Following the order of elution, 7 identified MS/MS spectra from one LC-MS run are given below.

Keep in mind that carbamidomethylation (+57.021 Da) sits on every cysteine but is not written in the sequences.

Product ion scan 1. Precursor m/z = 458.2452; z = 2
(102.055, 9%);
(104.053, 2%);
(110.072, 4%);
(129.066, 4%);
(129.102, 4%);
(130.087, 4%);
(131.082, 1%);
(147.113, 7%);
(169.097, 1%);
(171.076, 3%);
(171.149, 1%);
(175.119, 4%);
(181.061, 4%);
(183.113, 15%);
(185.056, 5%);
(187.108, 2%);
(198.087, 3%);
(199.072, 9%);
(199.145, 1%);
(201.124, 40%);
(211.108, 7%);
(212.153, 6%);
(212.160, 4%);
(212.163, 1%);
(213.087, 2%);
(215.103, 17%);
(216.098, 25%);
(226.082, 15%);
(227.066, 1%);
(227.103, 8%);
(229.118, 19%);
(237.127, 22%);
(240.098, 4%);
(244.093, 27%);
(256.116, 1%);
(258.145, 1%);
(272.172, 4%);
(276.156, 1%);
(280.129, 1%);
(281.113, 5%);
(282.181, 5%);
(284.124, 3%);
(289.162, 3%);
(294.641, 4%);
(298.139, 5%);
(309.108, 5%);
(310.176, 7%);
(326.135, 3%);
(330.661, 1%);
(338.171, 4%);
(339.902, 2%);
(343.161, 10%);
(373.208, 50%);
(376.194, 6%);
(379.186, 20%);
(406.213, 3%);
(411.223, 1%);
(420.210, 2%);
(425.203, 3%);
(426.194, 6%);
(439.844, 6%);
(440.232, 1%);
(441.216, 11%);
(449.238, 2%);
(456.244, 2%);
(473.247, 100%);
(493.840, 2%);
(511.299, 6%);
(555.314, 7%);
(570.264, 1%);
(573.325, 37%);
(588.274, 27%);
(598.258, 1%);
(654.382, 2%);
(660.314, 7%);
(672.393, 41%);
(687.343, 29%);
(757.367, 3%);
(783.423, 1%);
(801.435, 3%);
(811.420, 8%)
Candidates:
- NEVVTPEK, 99%
Mass error: +5.4 ppm
Backbone bonds with an ion: 6 of 7
Taxon: Homo sapiens
Measured neutral mass: 914.476 Da
Residues the ladder does not order: V4-T5
Peak annotations: 147.113 y1 +K, 276.156 y2 +E, 373.208 y3 +P, 573.325 y5 +VT, 672.393 y6 +V, 801.435 y7 +E, 244.093 b2 +NE, 343.161 b3 +V, 129.102 y1-H2O, 130.087 y1-NH3, 258.145 y2-H2O, 456.244 y4-H2O, 229.118 y4-NH3 2+, 555.314 y5-H2O, 654.382 y6-H2O, 783.423 y7-H2O, 226.082 b2-H2O, 227.066 b2-NH3, 326.135 b3-NH3, 425.203 b4-NH3, 216.098 a2, 449.238 precursor-H2O 2+, 102.055 imm(E)

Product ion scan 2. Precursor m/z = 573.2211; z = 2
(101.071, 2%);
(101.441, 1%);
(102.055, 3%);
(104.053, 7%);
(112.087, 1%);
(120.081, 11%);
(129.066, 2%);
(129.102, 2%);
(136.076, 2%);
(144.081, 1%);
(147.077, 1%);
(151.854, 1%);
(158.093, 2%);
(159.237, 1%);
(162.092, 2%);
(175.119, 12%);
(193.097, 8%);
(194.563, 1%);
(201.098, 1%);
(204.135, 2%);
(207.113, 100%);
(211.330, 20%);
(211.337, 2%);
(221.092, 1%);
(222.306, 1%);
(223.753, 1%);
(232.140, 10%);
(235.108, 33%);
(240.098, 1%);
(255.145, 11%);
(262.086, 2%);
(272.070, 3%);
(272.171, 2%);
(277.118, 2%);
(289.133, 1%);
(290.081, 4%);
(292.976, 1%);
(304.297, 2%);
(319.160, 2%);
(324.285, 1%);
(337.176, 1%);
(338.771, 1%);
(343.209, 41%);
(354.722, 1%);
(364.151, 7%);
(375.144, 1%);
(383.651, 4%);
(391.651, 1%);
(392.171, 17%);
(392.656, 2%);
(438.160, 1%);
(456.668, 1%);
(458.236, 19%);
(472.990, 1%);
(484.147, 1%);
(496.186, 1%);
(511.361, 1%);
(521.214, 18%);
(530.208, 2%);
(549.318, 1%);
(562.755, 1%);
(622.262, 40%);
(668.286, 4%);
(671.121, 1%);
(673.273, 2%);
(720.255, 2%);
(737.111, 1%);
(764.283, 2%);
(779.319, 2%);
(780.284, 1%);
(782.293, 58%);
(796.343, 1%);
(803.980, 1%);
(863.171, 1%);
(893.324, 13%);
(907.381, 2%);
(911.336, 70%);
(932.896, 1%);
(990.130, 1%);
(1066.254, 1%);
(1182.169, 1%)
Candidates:
- SFECTECGR, 99%
Mass error: -0.1 ppm
Backbone bonds with an ion: 7 of 8
Taxon: Homo sapiens
Measured neutral mass: 1144.428 Da
Residues the ladder does not order: S1-F2
Peak annotations: 175.119 y1 +R, 232.140 y2 +G, 392.171 y3 +C, 521.214 y4 +E, 622.262 y5 +T, 782.293 y6 +C, 391.651 y6 2+, 911.336 y7 +E, 235.108 b2 +SF, 364.151 b3 +E, 158.093 y1-NH3, 375.144 y3-NH3, 764.283 y6-H2O, 893.324 y7-H2O, 207.113 a2, 262.086 int CT, 272.070 int EC-H2O, 277.118 int FE, 290.081 int EC, 102.055 imm(E), 112.087 imm(R-NH3), 120.081 imm(F)

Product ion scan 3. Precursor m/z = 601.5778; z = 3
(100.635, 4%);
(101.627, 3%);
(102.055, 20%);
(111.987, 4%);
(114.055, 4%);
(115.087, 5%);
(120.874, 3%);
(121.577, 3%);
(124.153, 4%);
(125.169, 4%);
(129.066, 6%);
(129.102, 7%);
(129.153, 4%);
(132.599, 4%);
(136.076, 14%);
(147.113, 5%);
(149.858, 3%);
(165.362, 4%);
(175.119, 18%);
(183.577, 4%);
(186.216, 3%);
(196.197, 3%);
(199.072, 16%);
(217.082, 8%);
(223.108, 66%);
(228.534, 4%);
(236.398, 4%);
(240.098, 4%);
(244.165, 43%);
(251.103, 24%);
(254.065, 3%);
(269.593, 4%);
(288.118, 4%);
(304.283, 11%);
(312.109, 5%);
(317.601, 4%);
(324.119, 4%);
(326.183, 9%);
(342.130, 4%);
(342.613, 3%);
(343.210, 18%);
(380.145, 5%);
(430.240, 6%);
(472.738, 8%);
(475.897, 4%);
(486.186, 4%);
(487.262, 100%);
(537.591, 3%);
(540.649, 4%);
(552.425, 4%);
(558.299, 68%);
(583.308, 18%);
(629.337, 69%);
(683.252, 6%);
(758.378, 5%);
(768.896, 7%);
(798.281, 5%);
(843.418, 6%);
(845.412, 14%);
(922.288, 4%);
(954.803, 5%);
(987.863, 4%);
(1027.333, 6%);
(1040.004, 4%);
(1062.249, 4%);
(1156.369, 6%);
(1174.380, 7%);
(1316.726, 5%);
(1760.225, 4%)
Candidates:
- SYESSEDCSEAAGSPAR, 99%
Mass error: +3.0 ppm
Backbone bonds with an ion: 12 of 16
Taxon: Homo sapiens
Measured neutral mass: 1801.712 Da
Residues the ladder does not order: S1-Y2, S4-E6, P15-A16
Peak annotations: 175.119 y1 +R, 343.210 y3 +PA, 430.240 y4 +S, 487.262 y5 +G, 558.299 y6 +A, 629.337 y7 +A, 758.378 y8 +E, 845.412 y9 +S, 251.103 b2 +SY, 380.145 b3 +E, 683.252 b6 +SSE, 798.281 b7 +D, 1174.380 b10 +CSE, 326.183 y3-NH3, 1027.333 b9-H2O, 1156.369 b10-H2O, 223.108 a2, 129.066 int AG, 199.072 int ES-H2O, 217.082 int ES, 288.118 int SEA, 102.055 imm(E), 136.076 imm(Y)

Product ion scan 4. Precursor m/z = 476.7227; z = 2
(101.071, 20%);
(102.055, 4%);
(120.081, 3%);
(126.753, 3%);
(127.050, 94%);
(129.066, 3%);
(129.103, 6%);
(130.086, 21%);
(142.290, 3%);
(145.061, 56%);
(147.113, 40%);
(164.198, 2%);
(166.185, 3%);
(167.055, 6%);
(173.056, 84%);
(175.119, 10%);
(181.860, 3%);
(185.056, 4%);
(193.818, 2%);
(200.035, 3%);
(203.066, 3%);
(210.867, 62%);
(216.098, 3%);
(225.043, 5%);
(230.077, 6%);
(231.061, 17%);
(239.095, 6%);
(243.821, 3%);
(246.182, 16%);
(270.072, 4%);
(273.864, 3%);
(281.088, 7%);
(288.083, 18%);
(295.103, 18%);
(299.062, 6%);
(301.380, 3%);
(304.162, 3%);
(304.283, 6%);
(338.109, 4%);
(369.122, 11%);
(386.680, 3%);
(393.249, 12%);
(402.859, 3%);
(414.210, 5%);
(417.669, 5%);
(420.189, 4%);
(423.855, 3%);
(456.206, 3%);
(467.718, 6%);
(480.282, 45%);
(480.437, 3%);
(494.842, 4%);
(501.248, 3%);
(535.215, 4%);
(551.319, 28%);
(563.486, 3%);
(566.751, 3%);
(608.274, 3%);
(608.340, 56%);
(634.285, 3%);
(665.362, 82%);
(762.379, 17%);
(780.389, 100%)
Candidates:
- GDDGGASFVK, 99%
Mass error: +1.1 ppm
Backbone bonds with an ion: 8 of 9
Taxon: Homo sapiens
Measured neutral mass: 951.431 Da
Residues the ladder does not order: G1-D2
Peak annotations: 147.113 y1 +K, 246.182 y2 +V, 393.249 y3 +F, 480.282 y4 +S, 551.319 y5 +A, 608.340 y6 +G, 665.362 y7 +G, 780.389 y8 +D, 173.056 b2 +GD, 288.083 b3 +D, 129.103 y1-H2O, 130.086 y1-NH3, 762.379 y8-H2O, 270.072 b3-H2O, 145.061 a2, 467.718 precursor-H2O 2+, 101.071 int GA-CO, 129.066 int GA, 203.066 int DD-CO, 216.098 int GAS, 230.077 int DGG, 231.061 int DD, 120.081 imm(F)

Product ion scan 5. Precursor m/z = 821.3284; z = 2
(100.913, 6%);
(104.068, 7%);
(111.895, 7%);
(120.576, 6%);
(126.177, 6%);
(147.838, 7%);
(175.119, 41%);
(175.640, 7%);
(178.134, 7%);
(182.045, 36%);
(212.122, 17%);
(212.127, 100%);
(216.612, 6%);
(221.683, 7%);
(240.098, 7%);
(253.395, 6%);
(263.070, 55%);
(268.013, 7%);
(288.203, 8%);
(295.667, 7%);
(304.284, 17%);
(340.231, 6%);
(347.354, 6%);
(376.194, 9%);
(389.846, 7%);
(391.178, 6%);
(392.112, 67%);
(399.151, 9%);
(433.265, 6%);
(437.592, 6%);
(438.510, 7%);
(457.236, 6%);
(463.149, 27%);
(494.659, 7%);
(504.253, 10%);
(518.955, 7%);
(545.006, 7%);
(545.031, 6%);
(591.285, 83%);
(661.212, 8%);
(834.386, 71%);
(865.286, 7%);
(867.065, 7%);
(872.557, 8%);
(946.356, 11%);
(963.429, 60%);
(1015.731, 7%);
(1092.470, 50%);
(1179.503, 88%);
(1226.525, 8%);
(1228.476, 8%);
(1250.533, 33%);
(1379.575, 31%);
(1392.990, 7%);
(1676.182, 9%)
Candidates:
- DM[Oxidation]EASEEGWSQNSR, 99%
Mass error: +3.0 ppm
Backbone bonds with an ion: 11 of 13
Taxon: Homo sapiens
Measured neutral mass: 1640.642 Da
Residues the ladder does not order: D1-M2, N12-S13
Peak annotations: 175.119 y1 +R, 376.194 y3 +NS, 504.253 y4 +Q, 591.285 y5 +S, 834.386 y7 +GW, 963.429 y8 +E, 1092.470 y9 +E, 1179.503 y10 +S, 1250.533 y11 +A, 1379.575 y12 +E, 263.070 b2 +DM[Oxidation], 392.112 b3 +E, 463.149 b4 +A, 865.286 b8, 399.151 b4-CH4SO, 661.212 b6-H2O

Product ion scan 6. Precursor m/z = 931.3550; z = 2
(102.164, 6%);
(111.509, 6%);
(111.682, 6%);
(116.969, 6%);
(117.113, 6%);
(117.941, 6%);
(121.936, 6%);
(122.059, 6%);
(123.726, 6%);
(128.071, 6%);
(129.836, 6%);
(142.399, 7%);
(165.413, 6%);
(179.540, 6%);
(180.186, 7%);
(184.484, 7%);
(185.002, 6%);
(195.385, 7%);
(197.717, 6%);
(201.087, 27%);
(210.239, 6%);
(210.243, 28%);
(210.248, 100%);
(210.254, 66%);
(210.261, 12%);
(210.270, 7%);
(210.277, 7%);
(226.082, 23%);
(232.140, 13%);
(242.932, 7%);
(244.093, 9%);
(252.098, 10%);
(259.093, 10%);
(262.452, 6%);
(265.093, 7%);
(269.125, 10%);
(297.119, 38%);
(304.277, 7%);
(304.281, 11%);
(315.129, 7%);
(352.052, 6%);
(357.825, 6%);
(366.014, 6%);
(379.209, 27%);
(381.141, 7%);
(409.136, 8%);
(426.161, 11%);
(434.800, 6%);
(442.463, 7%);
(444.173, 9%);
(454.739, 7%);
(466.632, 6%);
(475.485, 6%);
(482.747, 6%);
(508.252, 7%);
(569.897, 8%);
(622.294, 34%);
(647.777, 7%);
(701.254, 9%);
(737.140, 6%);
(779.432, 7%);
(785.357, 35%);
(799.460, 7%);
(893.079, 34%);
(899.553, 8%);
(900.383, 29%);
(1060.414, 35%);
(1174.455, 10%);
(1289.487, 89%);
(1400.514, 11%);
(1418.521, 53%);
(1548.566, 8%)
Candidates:
- ENAEEN[Deamidated]NCDYNEFGR, 90%
- ENAEENN[Deamidated]CDYNEFGR, 5%
The peaks do not settle the modification site.
Mass error: +5.2 ppm
Backbone bonds with an ion: 12 of 14
Measured neutral mass: 1860.695 Da
Residues the ladder does not order: E1-N2, G14-R15
Peak annotations, assuming the first: 232.140 y2 +GR, 379.209 y3 +F, 508.252 y4 +E, 622.294 y5 +N, 785.357 y6 +Y, 900.383 y7 +D, 1060.414 y8 +C, 1174.455 y9 +N, 1289.487 y10 +N[Deamidated], 1418.521 y11 +E, 244.093 b2 +EN, 315.129 b3 +A, 444.173 b4 +E, 1400.514 y11-H2O, 701.254 y11-NH3 2+, 226.082 b2-H2O, 297.119 b3-H2O, 426.161 b4-H2O, 201.087 int AE, 259.093 int EE

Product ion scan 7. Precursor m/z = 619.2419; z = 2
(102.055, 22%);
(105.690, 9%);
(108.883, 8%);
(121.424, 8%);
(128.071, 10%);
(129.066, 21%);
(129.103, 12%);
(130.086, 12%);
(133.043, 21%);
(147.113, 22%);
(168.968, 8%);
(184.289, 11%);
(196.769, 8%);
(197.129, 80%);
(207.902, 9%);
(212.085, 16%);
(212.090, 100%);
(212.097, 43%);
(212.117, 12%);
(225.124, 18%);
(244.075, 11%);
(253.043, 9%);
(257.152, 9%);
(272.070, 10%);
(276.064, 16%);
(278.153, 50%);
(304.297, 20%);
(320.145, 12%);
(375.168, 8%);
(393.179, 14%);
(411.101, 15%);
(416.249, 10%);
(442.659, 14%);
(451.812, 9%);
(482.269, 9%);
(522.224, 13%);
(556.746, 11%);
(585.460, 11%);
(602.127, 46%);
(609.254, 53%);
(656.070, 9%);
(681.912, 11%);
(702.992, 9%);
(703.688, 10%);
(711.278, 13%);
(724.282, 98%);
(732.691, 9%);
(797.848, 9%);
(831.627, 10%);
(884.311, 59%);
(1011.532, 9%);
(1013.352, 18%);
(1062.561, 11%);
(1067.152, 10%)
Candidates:
- [Gln->pyro-Glu]-QIECDSEDMK, 99%
Mass error: +4.4 ppm
Backbone bonds with an ion: 8 of 9
Taxon: Homo sapiens
Measured neutral mass: 1236.469 Da
Residues the ladder does not order: Q1-I2
Peak annotations: 147.113 y1 +K, 278.153 y2 +M, 393.179 y3 +D, 522.224 y4 +E, 609.254 y5 +S, 724.282 y6 +D, 884.311 y7 +C, 442.659 y7 2+, 1013.352 y8 +E, 225.124 b2 +[Gln->pyro-Glu]-QI, 129.103 y1-H2O, 130.086 y1-NH3, 375.168 y3-H2O, 197.129 a2, 276.064 int CD, 102.055 imm(E), 133.043 imm(C(cam))

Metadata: This sample is of Homo sapiens origin. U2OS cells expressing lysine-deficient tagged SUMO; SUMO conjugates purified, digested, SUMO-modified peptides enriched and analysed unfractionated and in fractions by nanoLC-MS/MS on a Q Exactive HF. Recorded for this sample: strain: U2OS; material: cells; method: Q Exactive HF; fraction: F0. Peptides were generated by digestion with trypsin. Fragmentation: HCD.